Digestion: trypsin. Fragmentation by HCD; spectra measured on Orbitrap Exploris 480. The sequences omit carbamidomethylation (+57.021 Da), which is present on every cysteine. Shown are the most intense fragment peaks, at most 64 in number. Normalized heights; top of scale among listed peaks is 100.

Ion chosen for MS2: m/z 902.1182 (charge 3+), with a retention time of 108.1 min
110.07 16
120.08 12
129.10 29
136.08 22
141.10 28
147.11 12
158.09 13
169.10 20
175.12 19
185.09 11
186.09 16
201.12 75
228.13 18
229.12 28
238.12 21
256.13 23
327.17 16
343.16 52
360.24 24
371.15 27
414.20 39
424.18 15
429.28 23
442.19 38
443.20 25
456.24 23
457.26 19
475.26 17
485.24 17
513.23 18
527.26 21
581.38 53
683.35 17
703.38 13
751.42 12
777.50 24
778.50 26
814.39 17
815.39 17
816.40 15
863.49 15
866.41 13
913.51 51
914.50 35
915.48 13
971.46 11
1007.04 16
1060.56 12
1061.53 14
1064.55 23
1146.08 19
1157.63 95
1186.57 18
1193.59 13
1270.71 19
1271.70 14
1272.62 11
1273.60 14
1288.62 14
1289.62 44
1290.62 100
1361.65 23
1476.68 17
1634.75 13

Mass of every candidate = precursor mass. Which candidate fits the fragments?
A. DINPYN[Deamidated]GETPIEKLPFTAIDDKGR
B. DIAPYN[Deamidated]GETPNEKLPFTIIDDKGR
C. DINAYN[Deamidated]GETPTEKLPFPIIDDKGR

C - DINAYN[Deamidated]GETPTEKLPFPIIDDKGR.

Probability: 95%
What each peak is: 1157.63 is y10, 201.12 is a2, 343.16 is b3, 913.51 is y8, 414.20 is b4, 229.12 is b2, 360.24 is y3, 1064.55 is y19++, 456.24 is int PTEK, 136.08 is imm. Y, 175.12 is y1, 457.26 is y8++, 1146.08 is y20++, 1270.71 is y11, 475.26 is y4, 814.39 is b15-NH3++, 1007.04 is y18++, 863.49 is y15++, 158.09 is y1-NH3, 703.38 is y6, 120.08 is imm. F